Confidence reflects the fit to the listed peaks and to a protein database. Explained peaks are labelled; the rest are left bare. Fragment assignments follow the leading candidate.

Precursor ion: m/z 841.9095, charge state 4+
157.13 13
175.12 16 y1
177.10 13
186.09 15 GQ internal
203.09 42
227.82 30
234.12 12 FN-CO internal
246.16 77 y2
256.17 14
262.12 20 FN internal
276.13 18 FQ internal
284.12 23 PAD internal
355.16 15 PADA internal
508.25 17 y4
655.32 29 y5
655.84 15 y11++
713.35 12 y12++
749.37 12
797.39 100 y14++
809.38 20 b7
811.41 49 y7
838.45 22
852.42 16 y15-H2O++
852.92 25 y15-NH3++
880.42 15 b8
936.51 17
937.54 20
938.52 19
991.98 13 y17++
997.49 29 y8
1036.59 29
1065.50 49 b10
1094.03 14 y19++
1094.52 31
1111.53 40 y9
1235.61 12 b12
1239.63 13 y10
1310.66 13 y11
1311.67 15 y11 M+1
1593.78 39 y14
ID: VKDDFGFAGQIGFNFQPADAKNWGVFFDAR, probability 0.99
Mods: none | Molecular formula: C158H218N40O43 | Mass error: -0.4 ppm | Matched intensity: 74% | Backbone bonds with an ion: 17 of 29 | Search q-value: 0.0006 | Measured neutral mass: 3363.609 Da

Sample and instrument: Proteins were digested with trypsin. The instrument was Orbitrap Exploris 240.